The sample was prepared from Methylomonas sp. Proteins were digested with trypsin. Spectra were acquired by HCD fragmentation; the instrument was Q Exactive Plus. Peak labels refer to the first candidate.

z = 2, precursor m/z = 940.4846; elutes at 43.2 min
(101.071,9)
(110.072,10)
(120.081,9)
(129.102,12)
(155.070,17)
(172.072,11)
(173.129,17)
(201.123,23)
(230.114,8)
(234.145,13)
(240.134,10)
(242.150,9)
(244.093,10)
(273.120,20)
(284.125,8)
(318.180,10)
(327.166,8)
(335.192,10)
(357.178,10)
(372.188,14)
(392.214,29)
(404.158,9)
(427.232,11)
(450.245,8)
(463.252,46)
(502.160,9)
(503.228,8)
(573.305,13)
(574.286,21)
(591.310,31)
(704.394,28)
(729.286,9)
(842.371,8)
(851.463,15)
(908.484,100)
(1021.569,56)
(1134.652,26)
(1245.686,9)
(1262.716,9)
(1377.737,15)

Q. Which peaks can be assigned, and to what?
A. 234.145 is y2 +SK; 335.192 is y3 +T; 392.214 is y4 +G; 463.252 is y5 +A; 591.310 is y6 +Q; 704.394 is y7 +I; 851.463 is y8 +F; 908.484 is y9 +G; 1021.569 is y10 +I; 1134.652 is y11 +L; 1262.716 is y12 +Q; 1377.737 is y13 +D; 201.123 is b2 +VT; 372.188 is b4 +GN; 503.228 is b5 +M; 129.102 is y1-18; 573.305 is y6-18; 574.286 is y6-17; 1245.686 is y12-17; 240.134 is b3-18; 729.286 is b7-17; 842.371 is b8-17; 173.129 is a2; 172.072 is internal-GN; 230.114 is internal-AGT; 242.150 is internal-QL; 244.093 is internal-DQ; 273.120 is internal-TGN; 318.180 is internal-IGF; 357.178 is internal-DQL; 404.158 is internal-TGNM; 101.071 is immonium Q; 120.081 is immonium F

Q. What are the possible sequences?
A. VTGNMDQLIGFIQAGTSK
Confidence in the match: almost certain
Lower-ranked matches: none

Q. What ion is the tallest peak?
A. The ion at m/z 908.484 is y9, corresponding to the last 9 residues (GFIQAGTSK), charge 1+.

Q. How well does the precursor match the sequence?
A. That is an error of +2.0 ppm, since the calculated m/z is 940.4828.

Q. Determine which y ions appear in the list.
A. y2, y3, y4, y5, y6, y7, y8, y9, y10, y11, y12 and y13.